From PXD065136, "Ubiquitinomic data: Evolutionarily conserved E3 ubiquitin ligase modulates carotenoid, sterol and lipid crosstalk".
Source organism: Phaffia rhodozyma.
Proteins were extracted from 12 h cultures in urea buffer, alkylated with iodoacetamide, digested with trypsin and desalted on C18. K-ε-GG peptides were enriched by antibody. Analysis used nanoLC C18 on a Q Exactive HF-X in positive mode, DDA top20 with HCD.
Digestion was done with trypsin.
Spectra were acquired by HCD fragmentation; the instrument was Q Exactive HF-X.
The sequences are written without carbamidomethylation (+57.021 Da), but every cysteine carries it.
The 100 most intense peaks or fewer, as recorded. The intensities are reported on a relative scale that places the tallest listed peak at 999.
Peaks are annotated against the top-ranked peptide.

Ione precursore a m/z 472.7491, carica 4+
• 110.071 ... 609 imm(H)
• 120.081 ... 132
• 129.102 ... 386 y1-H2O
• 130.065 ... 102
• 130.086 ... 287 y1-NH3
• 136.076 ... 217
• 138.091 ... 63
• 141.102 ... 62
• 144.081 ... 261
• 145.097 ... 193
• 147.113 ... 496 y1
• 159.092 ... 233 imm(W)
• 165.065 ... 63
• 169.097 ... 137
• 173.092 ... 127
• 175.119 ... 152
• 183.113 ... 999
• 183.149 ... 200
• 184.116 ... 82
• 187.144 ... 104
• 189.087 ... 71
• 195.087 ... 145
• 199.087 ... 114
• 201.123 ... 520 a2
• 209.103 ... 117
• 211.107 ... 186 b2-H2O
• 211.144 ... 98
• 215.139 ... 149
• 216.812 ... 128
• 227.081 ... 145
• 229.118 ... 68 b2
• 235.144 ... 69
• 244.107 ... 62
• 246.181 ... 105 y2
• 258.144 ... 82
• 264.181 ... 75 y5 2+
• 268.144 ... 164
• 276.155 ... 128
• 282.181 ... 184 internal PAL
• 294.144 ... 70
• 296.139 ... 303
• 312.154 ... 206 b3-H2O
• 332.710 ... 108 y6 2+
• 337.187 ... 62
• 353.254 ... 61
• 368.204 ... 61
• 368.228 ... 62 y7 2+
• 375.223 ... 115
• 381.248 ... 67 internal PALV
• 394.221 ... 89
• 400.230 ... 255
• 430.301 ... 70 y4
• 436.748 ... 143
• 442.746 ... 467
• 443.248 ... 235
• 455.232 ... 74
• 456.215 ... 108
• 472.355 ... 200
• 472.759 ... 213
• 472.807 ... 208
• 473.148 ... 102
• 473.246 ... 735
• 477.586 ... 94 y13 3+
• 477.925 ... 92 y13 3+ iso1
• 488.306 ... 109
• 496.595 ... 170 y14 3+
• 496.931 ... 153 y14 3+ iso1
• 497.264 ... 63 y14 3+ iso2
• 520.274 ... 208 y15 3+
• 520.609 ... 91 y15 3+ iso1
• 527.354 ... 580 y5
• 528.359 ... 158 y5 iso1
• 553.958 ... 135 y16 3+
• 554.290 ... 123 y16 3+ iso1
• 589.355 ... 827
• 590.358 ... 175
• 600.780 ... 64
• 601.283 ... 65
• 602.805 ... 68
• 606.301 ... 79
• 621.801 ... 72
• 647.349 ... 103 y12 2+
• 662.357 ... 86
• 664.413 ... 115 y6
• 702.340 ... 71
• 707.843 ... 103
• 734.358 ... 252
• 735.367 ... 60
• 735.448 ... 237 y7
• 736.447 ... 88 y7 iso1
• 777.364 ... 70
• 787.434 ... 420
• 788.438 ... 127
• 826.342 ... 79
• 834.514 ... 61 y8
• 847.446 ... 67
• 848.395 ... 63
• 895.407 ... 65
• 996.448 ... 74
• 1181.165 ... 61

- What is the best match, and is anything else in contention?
  EVTAGHDGTWVAHPALVK
Estimated probability: 0.99